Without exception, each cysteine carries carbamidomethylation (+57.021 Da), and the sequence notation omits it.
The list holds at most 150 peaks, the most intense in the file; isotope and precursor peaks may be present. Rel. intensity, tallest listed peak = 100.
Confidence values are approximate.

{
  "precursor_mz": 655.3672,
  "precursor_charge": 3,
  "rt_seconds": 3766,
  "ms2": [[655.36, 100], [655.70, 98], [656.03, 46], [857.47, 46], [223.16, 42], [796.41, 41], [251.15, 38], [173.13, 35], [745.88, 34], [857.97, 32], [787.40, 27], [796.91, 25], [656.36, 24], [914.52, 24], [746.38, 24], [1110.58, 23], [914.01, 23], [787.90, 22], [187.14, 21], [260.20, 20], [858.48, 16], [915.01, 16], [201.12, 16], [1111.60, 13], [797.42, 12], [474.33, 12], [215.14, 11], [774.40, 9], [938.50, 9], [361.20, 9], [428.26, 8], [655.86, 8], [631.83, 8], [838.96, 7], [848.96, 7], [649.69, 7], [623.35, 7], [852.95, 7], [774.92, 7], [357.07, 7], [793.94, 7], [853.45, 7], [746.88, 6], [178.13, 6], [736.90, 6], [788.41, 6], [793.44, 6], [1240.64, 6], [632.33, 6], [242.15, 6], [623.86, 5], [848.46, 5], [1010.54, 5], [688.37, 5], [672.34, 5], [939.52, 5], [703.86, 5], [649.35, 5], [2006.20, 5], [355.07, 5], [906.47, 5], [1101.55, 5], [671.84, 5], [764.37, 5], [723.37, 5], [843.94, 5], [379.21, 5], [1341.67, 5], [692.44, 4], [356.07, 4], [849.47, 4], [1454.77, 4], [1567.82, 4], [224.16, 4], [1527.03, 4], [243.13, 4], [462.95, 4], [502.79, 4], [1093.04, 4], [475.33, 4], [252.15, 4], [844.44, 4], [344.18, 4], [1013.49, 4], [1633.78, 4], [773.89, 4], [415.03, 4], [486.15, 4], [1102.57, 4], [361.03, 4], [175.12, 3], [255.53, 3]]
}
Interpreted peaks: 260.20 y2 +IK, 187.14 y3(2+) +L, 474.33 y4 +T, 736.90 y13(2+), 793.44 y14(2+) +L, 857.47 y15(2+) +Q, 914.01 y16(2+) +L, 251.15 b2 +HL, 379.21 b3 +Q, 631.83 b11(2+), 688.37 b12(2+) +L, 745.88 b13(2+) +D, 796.41 b14(2+) +T, 852.95 b15(2+) +L, 1454.77 y13-18, 848.46 y15-18(2+), 848.96 y15-17(2+), 361.20 b3-18, 787.40 b14-18(2+), 843.94 b15-18(2+), 223.16 a2, 649.69 parent-17(3+), 655.36 parent(3+), 215.14 internal TL, 242.15 internal LQ, 243.13 internal EL, 224.16 a2 13C, 252.15 b2 13C, 475.33 y4 13C, 632.33 b11(2+) 13C, 655.70 parent(3+) 13C, 656.03 parent(3+) 13C2, 656.36 parent(3+) 13C3, 746.38 b13(2+) 13C, 746.88 b13(2+) 13C2, 787.90 b14-18(2+) 13C, 788.41 b14-18(2+) 13C2, 793.94 y14(2+) 13C, 796.91 b14(2+) 13C, 797.42 b14(2+) 13C2, 844.44 b15-18(2+) 13C, 849.47 y15-17(2+) 13C, 853.45 b15(2+) 13C, 857.97 y15(2+) 13C, 858.48 y15(2+) 13C2
Proposed peptide: HLQLAIRGDEELDTLIK
How sure: very high
Close rivals: none
Calculated monoisotopic mass: 1963.0738 Da
Matched intensity: 72%
Backbone bonds with an ion: 9 of 16
Residues whose order the peaks leave open: A5-E11, I16-K17

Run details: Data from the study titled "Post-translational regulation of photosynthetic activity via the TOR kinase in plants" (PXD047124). Organism of origin: Nicotiana benthamiana. The protein sample was treated with trypsin for digestion. The instrument was Q Exactive, and the fragmentation method was HCD.